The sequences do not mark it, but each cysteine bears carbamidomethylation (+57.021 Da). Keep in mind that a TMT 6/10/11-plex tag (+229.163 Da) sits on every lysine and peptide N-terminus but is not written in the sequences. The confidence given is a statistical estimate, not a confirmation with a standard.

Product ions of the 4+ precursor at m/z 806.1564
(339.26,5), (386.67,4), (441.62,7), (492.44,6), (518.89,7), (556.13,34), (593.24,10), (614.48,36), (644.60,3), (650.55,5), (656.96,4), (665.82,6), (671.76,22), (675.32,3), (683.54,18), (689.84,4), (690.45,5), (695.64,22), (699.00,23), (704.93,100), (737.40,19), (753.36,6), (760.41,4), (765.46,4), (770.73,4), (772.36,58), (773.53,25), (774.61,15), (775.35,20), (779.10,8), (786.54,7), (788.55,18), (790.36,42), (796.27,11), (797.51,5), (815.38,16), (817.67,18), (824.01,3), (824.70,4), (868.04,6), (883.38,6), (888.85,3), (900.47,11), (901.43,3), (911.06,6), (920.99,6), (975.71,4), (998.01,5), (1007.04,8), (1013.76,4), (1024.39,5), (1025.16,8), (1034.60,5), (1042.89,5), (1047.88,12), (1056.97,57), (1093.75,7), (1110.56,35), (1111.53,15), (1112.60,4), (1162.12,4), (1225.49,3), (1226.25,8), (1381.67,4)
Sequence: FDESGRDKM[+15.9949]GQDATVPIQPNNTGNR (confident, 99%)
Molecular formula: C128[13C]8H219N39[15N]2O47S | Monoisotopic mass: 3220.5937 Da | Intensity explained: 60% | From protein: mRNA transport regulator MTR2 (MTR2, P34232) | Protein positions: 104-128 | Precursor neutral mass: 3220.596 Da | Order not fixed by the main ion series: F1-D2, E3-G5, R6-D7, K8-D12, A13-T14, P16-I17, N20-R25
Matched peaks: 704.93 b15³⁺, 772.36 y7, 1056.97 b15²⁺, 614.48 b12³⁺, 1110.56 y10, 556.13 y10²⁺, 773.53 y7 iso1, 671.76 b14³⁺, 737.40 a5 or b16³⁺, 817.67 b18³⁺, 1111.53 y10 iso1, 1047.88 b15-H2O²⁺ or b15-NH3²⁺, 900.47 y8, 593.24 a3, 1007.04 b14²⁺, 518.89 b7²⁺, 1093.75 y18²⁺, 920.99 b12²⁺, 492.44 b2, 883.38 y8-NH3, 386.67 y7²⁺, 765.46 b5, 1381.67 y13, 675.32 y6, 901.43 y8 iso1

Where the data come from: Species of origin: Saccharomyces cerevisiae. Recorded for this sample: run type: fraction series; method: TMT 2-plex, multinotch SPS-MS3, Orbitrap Fusion; fraction: super-fraction 11. The fragment scans are low resolution (about ±0.5 m/z).